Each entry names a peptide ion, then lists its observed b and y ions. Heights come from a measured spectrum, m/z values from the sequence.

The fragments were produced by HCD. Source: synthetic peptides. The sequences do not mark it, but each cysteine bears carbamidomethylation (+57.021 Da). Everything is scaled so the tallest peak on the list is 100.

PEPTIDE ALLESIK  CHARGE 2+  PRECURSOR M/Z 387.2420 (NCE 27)
147.11=6 (y1)
185.13=23 (b2)
260.20=5 (y2)
295.18=3 (y5^2)
347.23=16 (y3)
351.72=3 (y6^2)
476.27=21 (y4)
589.36=100 (y5)
702.44=10 (y6)

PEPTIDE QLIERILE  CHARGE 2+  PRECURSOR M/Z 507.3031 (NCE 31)
148.06=20 (y1)
242.15=9 (b2)
261.14=10 (y2)
355.23=3 (b3)
386.73=2 (y6^2)
433.78=4 (b7^2)
530.33=17 (y4)
659.37=58 (y5)
753.46=3 (b6)
772.46=100 (y6)
885.54=15 (y7)

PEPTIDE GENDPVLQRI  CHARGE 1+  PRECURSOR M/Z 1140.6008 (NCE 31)
416.14=1 (b4)
612.26=3 (b6)
725.47=100 (y6)
954.54=3 (y8)
1009.51=2 (b9)

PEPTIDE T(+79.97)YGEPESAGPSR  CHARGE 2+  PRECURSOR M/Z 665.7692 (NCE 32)
175.12=1 (y1)
345.08=2 (b2)
359.20=3 (y3)
400.70=15 (y8^2)
416.23=12 (y4)
465.22=2 (y9^2)
487.26=5 (y5)
574.29=12 (y6)
703.34=4 (y7)
800.39=100 (y8)
929.43=51 (y9)
986.45=21 (y10)
1149.52=9 (y11)

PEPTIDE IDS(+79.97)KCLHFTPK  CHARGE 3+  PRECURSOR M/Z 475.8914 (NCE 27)
147.11=39 (y1)
229.12=31 (b2)
244.17=100 (y2)
315.17=19 (y5^2)
345.21=26 (y3)
451.73=13 (y7^2)
467.70=17 (b7^2)
492.28=31 (y4)
515.78=22 (y8^2)
591.75=23 (b9^2)
629.34=31 (y5)
640.28=7 (b10^2)
656.79=35 (y10^2)
742.42=16 (y6)
902.46=29 (y7)

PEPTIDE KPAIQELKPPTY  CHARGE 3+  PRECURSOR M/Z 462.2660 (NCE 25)
182.08=63 (y1)
226.15=5 (b2)
269.67=9 (b5^2)
283.13=5 (y2)
297.19=5 (b3)
334.19=6 (b6^2)
359.71=3 (y6^2)
380.18=1 (y3)
410.28=22 (b4)
454.78=3 (b8^2)
477.23=23 (y4)
503.31=16 (b9^2)
538.33=12 (b5)
551.83=7 (b10^2)
602.36=100 (b11^2)
605.33=21 (y5)
667.38=16 (b6)
718.41=9 (y6)
780.46=6 (b7)
847.46=9 (y7)
908.56=4 (b8)

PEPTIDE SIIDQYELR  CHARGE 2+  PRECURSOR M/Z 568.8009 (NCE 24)
175.12=6 (y1)
201.12=71 (b2)
288.20=8 (y2)
314.21=11 (b3)
354.69=4 (y5^2)
417.25=8 (y3)
429.23=4 (b4)
468.74=41 (y7^2)
525.28=2 (y8^2)
557.29=2 (b5)
580.31=19 (y4)
708.37=22 (y5)
823.39=76 (y6)
936.48=100 (y7)